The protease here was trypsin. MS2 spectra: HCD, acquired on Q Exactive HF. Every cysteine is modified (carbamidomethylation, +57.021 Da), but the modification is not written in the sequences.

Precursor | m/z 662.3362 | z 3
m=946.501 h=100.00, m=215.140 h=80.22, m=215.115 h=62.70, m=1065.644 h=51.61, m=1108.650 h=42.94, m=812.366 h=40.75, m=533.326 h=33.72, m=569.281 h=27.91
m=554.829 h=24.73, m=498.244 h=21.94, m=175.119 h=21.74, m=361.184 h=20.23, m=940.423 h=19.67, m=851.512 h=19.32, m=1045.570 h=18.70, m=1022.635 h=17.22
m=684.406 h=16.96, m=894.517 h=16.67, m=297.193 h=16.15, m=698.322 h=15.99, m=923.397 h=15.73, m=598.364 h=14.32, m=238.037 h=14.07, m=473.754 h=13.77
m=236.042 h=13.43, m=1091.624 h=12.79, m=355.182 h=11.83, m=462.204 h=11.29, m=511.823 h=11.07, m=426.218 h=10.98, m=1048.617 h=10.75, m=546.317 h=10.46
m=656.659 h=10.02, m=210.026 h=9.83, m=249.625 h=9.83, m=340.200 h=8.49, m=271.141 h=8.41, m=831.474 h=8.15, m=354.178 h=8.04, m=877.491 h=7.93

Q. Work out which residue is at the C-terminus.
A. Arginine (R)

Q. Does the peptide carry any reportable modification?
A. No modifications to list.

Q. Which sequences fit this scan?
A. LVRDVTFDVQNEAHGER [confident]

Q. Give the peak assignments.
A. y1 175.119; y4 2+ 249.625; y3 361.184; y8-NH3 2+ 462.204; b8 2+ 473.754; y4 498.244; y5 569.281; precursor-NH3 3+ 656.659; b6 684.406; y6 698.322; y7 812.366; b7 831.474; y8-NH3 923.397; y8 940.423; b8 946.501; b9 1045.570

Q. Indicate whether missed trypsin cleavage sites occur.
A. 1: after R3.

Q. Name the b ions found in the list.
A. b6, b7, b8 and b9.

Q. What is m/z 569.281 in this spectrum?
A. m/z 569.281: y5, the last 5 residues (AHGER), charge 1+.